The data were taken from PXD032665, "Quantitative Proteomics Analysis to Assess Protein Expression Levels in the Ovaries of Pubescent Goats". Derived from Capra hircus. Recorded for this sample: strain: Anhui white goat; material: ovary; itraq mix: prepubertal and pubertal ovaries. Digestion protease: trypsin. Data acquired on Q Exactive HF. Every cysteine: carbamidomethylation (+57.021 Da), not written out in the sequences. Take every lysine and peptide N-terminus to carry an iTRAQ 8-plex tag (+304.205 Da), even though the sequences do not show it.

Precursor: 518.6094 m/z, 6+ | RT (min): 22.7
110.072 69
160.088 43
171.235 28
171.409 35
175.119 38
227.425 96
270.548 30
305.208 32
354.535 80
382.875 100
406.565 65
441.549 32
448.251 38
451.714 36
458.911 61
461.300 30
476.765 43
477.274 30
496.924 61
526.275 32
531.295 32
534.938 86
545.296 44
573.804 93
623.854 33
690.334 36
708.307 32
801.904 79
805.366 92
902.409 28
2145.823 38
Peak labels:
ion	m/z
y1	175.119
y6	690.334
y7	805.366
y8²⁺	451.714
b5²⁺	448.251
b6²⁺	476.765
b7²⁺	545.296
b8²⁺	573.804
b8³⁺	382.875
b10³⁺	458.911
b12³⁺	496.924
b13²⁺	801.904
b13³⁺	534.938
immonium H	110.072
Matches:
#1 RAPEHGHGVEGGNVAKPDADVTER 90%
PTMs: only the fixed ones
Calculated monoisotopic mass: 3105.6165 Da
Mass error: -1.2 ppm
Observed mass: 3105.613 Da
Order taken from the database: R1-H5, V9-E10, V14-K16, A19-E23